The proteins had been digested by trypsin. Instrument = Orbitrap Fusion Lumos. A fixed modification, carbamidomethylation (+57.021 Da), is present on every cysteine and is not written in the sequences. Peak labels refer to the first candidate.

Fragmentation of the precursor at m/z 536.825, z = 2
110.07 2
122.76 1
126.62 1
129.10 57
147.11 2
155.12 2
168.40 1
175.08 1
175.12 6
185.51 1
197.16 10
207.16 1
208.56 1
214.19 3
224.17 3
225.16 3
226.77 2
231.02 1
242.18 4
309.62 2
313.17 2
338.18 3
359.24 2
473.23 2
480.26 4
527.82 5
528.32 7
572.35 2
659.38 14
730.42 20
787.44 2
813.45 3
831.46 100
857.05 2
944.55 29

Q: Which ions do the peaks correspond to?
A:
- y1 +R, 175.12
- y3 +IA, 359.24
- y5 +NV, 572.35
- y6 +S, 659.38
- y7 +A, 730.42
- y8 +T, 831.46
- y9 +I, 944.55
- b2 +KI, 242.18
- y8-H2O, 813.45
- b2-H2O, 224.17
- b2-NH3, 225.16
- a2, 214.19
- precursor-H2O²⁺, 527.82

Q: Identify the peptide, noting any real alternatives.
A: KITASNVIAR
Chance of being right: 99%
Alternatives: none

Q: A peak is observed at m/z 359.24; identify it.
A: Peak at m/z 359.24, assigned y3: the last 3 residues (IAR), charge 1+.

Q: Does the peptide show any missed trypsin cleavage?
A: missed=1; after K1.